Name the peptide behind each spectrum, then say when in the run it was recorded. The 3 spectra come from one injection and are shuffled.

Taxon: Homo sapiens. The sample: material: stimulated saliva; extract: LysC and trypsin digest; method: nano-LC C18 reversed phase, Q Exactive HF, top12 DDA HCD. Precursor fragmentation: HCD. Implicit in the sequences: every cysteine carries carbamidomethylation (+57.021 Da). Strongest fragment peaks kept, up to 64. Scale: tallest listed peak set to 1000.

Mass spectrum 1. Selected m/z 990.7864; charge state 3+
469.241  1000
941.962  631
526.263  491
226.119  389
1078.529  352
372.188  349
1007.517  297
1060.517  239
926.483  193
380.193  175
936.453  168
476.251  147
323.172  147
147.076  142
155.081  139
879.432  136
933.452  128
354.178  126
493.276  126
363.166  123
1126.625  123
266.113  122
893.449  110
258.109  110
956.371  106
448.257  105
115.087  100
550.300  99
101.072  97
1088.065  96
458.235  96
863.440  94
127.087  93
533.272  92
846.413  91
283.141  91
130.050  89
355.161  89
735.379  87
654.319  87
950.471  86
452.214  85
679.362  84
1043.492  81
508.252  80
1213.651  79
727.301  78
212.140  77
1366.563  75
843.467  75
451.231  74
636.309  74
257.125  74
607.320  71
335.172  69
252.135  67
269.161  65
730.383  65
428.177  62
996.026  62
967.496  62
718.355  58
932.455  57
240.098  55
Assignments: 147.076 = y1 +Q, 372.188 = y3 +PQ, 469.241 = y4 +P, 526.263 = y5 +G, 654.319 = y6 +Q, 879.432 = y8 +PQ, 936.453 = y9 +G, 283.141 = b3 +QGP, 380.193 = b4 +P, 493.276 = b5 +L, 550.300 = b6 +G, 607.320 = b7 +G, 735.379 = b8 +Q, 863.440 = b9 +Q, 950.471 = b10 +S, 1078.529 = b11 +Q, 130.050 = y1-NH3, 257.125 = y2-H2O, 258.109 = y2-NH3, 354.178 = y3-H2O, 355.161 = y3-NH3, 451.231 = y4-H2O, 452.214 = y4-NH3, 266.113 = b3-NH3, 363.166 = b4-NH3, 476.251 = b5-NH3, 533.272 = b6-NH3, 718.355 = b8-NH3, 846.413 = b9-NH3, 932.455 = b10-H2O, 933.452 = b10-NH3, 1060.517 = b11-H2O, 101.072 = a1, 127.087 = internal-GP-CO, 155.081 = internal-GP, 226.119 = internal-QP, 252.135 = internal-GPP, 323.172 = internal-PPQ, 428.177 = internal-PSAGD, 508.252 = internal-PQQGP
Sequence: QGPPLGGQQSQPSAGDGNQDDGPQQGPPQQ
Estimated confidence: probable
Eluted at 70.1 min

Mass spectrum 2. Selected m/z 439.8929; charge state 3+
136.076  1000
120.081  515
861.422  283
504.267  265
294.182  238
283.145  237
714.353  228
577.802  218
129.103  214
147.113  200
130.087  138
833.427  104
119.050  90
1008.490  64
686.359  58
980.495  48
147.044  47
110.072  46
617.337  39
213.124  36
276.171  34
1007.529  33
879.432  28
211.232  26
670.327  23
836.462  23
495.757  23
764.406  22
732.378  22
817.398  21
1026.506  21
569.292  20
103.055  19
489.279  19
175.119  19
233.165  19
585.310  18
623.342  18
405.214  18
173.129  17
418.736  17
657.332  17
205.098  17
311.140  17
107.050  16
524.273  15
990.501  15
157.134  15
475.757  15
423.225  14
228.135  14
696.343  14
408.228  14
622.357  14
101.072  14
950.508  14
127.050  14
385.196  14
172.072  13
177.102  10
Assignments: 147.113 = y1 +K, 294.182 = y2 +F, 423.225 = y3 +E, 524.273 = y4 +T, 623.342 = y5 +V, 836.462 = y7 +GR, 418.736 = y7^2, 950.508 = y8 +N, 475.757 = y8^2, 1007.529 = y9 +G, 504.267 = y9^2, 577.802 = y10^2 +F, 311.140 = b2 +YF, 129.103 = y1-H2O, 130.087 = y1-NH3, 276.171 = y2-H2O, 405.214 = y3-H2O, 990.501 = y9-NH3, 495.757 = y9-NH3^2, 569.292 = y10-NH3^2, 283.145 = a2, 172.072 = internal-GN, 177.102 = internal-FG-CO, 205.098 = internal-FG, 385.196 = internal-GNGR, 120.081 = imm F, 136.076 = imm Y
Sequence: YFGNGRVTEFK
Estimated confidence: confident
Eluted at 68.9 min

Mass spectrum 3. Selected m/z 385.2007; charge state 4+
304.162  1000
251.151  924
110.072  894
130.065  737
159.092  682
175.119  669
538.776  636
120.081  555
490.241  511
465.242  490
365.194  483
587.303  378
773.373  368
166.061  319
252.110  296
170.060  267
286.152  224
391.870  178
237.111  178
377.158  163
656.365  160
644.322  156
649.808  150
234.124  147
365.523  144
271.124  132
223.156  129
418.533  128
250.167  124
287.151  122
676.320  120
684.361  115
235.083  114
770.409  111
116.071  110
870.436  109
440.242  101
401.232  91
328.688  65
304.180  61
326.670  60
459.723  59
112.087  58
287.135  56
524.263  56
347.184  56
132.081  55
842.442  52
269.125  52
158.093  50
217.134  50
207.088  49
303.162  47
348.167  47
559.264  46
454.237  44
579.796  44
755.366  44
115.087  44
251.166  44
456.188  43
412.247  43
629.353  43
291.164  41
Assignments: 175.119 = y1 +R, 304.162 = y2 +E, 490.241 = y3 +W, 676.320 = y4 +W, 773.373 = y5 +P, 465.242 = y6^2 +R, 538.776 = y7^2 +F, 587.303 = y8^2 +P, 391.870 = y8^3, 644.322 = y9^2 +N, 251.151 = b2 +IH, 365.194 = b3 +N, 158.093 = y1-NH3, 286.152 = y2-H2O, 287.135 = y2-NH3, 237.111 = y3-NH3^2, 755.366 = y5-H2O, 347.184 = b3-H2O, 348.167 = b3-NH3, 223.156 = a2, 252.110 = internal-HN, 401.232 = internal-PFR, 440.242 = internal-RPW, 684.361 = internal-PFRPW, 870.436 = internal-PFRPWW, 110.072 = imm H, 112.087 = imm R-NH3, 120.081 = imm F, 159.092 = imm W
Sequence: IHNPFRPWWER
Estimated confidence: confident
Eluted at 106.9 min